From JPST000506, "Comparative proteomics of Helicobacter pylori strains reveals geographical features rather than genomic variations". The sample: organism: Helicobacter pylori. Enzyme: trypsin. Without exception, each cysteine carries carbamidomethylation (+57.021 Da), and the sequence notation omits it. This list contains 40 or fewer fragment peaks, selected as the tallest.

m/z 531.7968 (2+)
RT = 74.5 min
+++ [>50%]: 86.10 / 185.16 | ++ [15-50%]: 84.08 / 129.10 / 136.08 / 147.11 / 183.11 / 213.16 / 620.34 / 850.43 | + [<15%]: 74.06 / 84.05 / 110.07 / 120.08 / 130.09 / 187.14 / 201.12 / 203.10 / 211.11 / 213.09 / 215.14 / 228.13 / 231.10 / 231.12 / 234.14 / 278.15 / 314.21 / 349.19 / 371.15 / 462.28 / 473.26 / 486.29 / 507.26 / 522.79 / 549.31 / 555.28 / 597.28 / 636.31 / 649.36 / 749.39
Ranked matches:
1. VLTEASIAMK, 99%
Explained intensity: 82%
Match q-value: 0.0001
From protein: Bifunctional DNA-directed RNA polymerase subunit beta-beta' (rpoBC, O25806)
Protein positions: 2841-2850
Protein's organism: Helicobacter pylori
Ion assignments:
- 185.16: a2
- 86.10: L/I immonium
- 850.43: y8
- 129.10: y1-H2O
- 213.16: b2
- 620.34: y6
- 84.08: K-NH3 immonium
- 147.11: y1
- 183.11: int(SI-H2O)
- 84.05: E-H2O immonium
- 749.39: y7
- 349.19: y3
- 549.31: y5
- 187.14: int(LT-CO)
- 201.12: int(SI)
- 130.09: y1-NH3
- 473.26: y9-H2O 2+
- 278.15: y2
- 231.10: int(TE)
- 522.79: prec-H2O 2+
- 203.10: int(TE-CO)
- 213.09: int(TE-H2O)
- 462.28: y4
- 215.14: int(LT)
- 74.06: T immonium
- 314.21: b3